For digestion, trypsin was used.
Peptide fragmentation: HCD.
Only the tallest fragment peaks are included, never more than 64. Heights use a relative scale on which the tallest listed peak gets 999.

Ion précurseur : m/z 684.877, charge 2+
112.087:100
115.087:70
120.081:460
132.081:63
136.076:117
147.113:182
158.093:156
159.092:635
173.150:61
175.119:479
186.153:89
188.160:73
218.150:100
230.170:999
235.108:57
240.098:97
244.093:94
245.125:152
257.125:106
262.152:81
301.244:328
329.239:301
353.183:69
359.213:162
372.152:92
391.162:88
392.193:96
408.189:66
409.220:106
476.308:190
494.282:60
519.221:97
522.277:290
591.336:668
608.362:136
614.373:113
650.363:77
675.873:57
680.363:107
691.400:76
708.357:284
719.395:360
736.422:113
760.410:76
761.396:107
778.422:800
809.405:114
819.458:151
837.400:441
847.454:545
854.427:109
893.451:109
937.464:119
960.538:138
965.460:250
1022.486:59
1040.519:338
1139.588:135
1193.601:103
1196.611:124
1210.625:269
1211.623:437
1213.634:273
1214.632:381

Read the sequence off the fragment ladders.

The 2+ precursor ion, m/z 684.877, has neutral mass 1367.739 Da.

y ions in order from the C-terminus, measured from water plus a proton (19.018):
y1 175.119: +156.101 = R
y2 262.152: +87.033 = S
y3 409.220: +147.068 = F
y5 650.363: +241.143 = a mass that would fit L/I + Q
y6 778.422: +128.059 = Q
y7 893.451: +115.029 = D
y8 1040.519: +147.068 = F
Interval from the last y ion to the full peptide (MH+): 328.23 = V with the terminal +229.16

b ladder as read from the N-terminus, with a proton (1.007) as the base:
b1 329.239: +328.232 = V with the terminal +229.16
b2 476.308: +147.069 = F
b3 591.336: +115.028 = D
b4 719.395: +128.059 = Q
b5 847.454: +128.059 = Q
b6 960.538: +113.084 = L/I
From: last b ion; to: whole peptide (MH+ - H2O); difference: 390.20 = a gap that this step does not resolve

Answer: the peptide is (+229.16)-VFDQQIFSR, with calculated mass 1367.740 Da. Telling L from I takes more than these masses.

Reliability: 99%
Explained peaks:
112.087  imm R-NH3
120.081  imm F
158.093  y1-NH3
175.119  y1
230.170  cleaved tag
235.108  FS internal
244.093  DQ internal
245.125  y2-NH3
257.125  QQ internal
262.152  y2
301.244  a1
329.239  b1
372.152  DQQ internal
391.162  FDQ internal
392.193  y3-NH3
409.220  y3
476.308  b2
519.221  FDQQ internal
591.336  b3
650.363  y5
675.873  precursor-H2O++
691.400  a4
719.395  b4
760.410  y6-H2O
761.396  y6-NH3
778.422  y6
819.458  a5
847.454  b5
893.451  y7
960.538  b6
1040.519  y8